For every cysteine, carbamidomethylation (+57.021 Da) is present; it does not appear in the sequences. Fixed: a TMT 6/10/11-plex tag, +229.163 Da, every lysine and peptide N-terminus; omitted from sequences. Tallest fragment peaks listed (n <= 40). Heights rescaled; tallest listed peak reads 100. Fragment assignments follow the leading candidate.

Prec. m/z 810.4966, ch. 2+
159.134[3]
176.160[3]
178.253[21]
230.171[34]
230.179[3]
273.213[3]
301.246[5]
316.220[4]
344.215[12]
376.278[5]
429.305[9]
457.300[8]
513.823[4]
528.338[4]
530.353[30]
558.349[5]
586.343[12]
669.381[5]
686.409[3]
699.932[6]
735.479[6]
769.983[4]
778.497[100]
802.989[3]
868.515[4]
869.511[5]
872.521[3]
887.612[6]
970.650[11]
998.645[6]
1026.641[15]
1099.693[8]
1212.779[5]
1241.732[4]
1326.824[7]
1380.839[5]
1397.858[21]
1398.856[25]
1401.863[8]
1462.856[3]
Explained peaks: 376.278: y1 +K, 530.353: y3 +PG, 887.612: y4 +K, 344.215: b1 +N, 457.300: b2 +I, 586.343: b3 +E, 970.650: y5-CH4SO, 1099.693: y6-CH4SO, 1212.779: y7-CH4SO, 669.381: b4-CH4SO, 1026.641: b5-CH4SO, 316.220: a1, 429.305: a2, 558.349: a3, 778.497: precursor-CH4SO++, 230.171: cleaved tag
Proposed peptide: NIEM[Oxidation]KPGK
Confidence: very high
Modifications: oxidation on M4; Chemical formula: C63[13C]12H129N14[15N]3O19S; Intensity explained: 63%; Bonds covered: 6 of 7; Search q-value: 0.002; Specificity: one end was not made by the enzyme

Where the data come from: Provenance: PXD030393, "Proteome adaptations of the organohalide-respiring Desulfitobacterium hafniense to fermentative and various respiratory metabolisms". Biological source: Desulfitobacterium hafniense DCB-2. Proteins were proteolysed with trypsin. Instrument: Orbitrap Fusion Lumos, HCD.